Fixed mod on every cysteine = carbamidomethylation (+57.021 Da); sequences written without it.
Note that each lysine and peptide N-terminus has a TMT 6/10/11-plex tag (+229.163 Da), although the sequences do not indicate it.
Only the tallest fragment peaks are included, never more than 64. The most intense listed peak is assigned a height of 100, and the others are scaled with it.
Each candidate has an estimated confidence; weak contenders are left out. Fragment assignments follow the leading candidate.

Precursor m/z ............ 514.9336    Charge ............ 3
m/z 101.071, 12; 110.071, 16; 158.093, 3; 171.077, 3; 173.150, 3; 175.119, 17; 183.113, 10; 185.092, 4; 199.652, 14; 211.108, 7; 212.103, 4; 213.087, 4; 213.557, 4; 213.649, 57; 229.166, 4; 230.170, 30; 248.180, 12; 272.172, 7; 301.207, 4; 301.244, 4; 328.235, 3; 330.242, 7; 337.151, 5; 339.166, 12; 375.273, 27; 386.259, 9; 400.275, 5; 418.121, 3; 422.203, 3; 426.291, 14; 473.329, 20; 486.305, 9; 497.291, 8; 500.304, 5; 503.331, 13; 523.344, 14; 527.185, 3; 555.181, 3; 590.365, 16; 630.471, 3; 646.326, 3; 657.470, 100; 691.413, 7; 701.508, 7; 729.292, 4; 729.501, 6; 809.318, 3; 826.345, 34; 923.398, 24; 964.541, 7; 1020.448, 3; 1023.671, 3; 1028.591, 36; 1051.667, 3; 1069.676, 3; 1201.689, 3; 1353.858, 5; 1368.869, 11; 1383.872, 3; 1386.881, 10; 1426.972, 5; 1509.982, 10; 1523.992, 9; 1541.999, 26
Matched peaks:
imm(H) 110.071
y1-NH3 158.093
y1 175.119
tag ion 230.170
y2 272.172
a1 301.244
b2 426.291
b3 523.344
y5 729.292
y6-NH3 809.318
y6 826.345
y7 923.398
y8 1020.448
ID: VPPPPPCCHPR
Reliability: very high, 98%
Mods: only the fixed ones | Formula: C65[13C]4H108N19[15N]O16S2 | Error: -0.5 ppm | Backbone bonds with an ion: 7 of 10 | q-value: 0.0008

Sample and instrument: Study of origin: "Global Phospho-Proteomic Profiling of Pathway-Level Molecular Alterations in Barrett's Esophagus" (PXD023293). Sample origin: Homo sapiens. Sample conditions: material: esophageal biopsy; multiplexed: Barrett's esophagus, paired adjacent normal and non-Barrett's control biopsies. Protease for the digest: trypsin. The spectra were recorded on Q Exactive HF-X. These are deconvoluted peaks, so an ion of higher charge, the precursor included, can appear at its 1+ m/z.